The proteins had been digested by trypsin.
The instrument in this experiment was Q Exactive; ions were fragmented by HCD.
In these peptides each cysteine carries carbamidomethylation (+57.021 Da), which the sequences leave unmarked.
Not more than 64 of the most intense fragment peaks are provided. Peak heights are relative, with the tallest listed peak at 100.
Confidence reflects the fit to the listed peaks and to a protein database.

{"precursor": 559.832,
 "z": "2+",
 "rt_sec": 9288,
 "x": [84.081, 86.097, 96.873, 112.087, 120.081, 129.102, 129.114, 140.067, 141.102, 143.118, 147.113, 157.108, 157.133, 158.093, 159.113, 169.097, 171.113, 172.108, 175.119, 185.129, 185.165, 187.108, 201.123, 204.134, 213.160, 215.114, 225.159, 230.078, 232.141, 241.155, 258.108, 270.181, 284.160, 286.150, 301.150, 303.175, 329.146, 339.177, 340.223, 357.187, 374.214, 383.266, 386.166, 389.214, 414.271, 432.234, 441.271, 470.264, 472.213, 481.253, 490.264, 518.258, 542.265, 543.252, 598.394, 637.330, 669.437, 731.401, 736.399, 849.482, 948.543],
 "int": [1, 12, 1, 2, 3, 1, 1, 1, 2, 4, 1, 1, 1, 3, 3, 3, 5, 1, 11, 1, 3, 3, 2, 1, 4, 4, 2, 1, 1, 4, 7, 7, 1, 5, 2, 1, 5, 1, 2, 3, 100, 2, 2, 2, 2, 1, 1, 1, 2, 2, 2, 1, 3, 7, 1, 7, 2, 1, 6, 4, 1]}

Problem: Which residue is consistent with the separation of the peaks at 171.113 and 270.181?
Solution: The residue mass of valine (V) is 99.068, which matches the gap of 99.068.

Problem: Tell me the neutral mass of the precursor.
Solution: Evaluating 2 × (m/z − 1.00728) gives 1117.649 Da.

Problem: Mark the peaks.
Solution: 147.11 y1 | 204.13 y2 | 389.21 y4 | 490.26 y5 | 637.33 y6 | 736.40 y7 | 849.48 y8 | 948.54 y9 | 171.11 b2 | 270.18 b3 | 383.27 b4 | 129.10 y1-H2O | 187.11 y2-NH3 | 143.12 a2 | 84.08 immonium K-NH3 | 86.10 immonium L/I | 120.08 immonium F

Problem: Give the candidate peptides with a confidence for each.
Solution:
1) GLVLVFTGQGK, almost certain, 99%

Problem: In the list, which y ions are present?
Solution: y1, y2, y4, y5, y6, y7, y8 and y9.

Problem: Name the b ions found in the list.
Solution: b2, b3 and b4.

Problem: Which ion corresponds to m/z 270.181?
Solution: The m/z 270.181 peak is b3, meaning the first 3 residues (GLV), charge 1+.

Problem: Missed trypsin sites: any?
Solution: Missed sites: 0.